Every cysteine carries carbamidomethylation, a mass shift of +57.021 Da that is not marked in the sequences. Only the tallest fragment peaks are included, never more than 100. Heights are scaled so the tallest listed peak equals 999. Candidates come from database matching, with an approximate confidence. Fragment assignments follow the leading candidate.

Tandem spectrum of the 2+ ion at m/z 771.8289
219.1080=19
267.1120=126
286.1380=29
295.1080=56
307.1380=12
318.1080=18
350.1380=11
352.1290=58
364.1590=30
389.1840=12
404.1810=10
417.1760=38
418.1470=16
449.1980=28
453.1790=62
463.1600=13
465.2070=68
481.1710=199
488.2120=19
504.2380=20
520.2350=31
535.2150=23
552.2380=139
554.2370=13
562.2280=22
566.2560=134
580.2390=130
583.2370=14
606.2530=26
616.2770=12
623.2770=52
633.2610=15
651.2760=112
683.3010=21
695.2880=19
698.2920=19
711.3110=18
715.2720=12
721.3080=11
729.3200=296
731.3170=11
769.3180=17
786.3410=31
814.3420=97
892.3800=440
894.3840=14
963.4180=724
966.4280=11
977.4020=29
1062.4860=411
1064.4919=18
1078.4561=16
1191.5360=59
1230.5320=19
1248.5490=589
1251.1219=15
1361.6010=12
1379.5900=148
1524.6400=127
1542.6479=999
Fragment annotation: {"267.1120": "a_2+", "286.1380": "internal-GEV", "295.1080": "b_2+", "307.1380": "y_2+", "318.1080": "internal-MGE", "352.1290": "b_3+", "364.1590": "y_3+", "417.1760": "internal-MGEV", "453.1790": "a_4+", "463.1600": "b_4-H2O+", "465.2070": "y_4+", "481.1710": "b_4+", "562.2280": "b_5-H2O+", "566.2560": "y_5+", "580.2390": "b_5+", "623.2770": "a_6+", "633.2610": "b_6-H2O+", "651.2760": "b_6+", "711.3110": "y_6-H2O+", "729.3200": "y_6+", "786.3410": "a_7+", "814.3420": "b_7+", "892.3800": "y_7+", "963.4180": "y_8+", "977.4020": "b_8+", "1062.4860": "y_9+", "1078.4561": "b_9+", "1191.5360": "y_10+", "1230.5320": "y_11-H2O+", "1248.5490": "y_11+", "1379.5900": "y_12+", "1542.6479": "prec+"}
Ranking:
- YMGEVAYYTTGCK	99%
Chemical formula: C68H99N15O22S2 | Calculated mass: 1541.6531 Da | Bond coverage: 11 of 12 | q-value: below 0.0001 | From protein: Plasma membrane ATPase (PDIGIT_LOCUS4221, A0A9W4U9B9) | Protein's organism: Periconia digitata | Observed mass: 1541.643 Da | Order taken from the database: C12-K13

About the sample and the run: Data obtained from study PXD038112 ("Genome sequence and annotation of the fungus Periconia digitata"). Species sampled: Periconia digitata. Recorded for this sample: strain: Y3 (CNCM I-4278); material: mycelium. The digesting enzyme was trypsin. Measured on timsTOF Pro.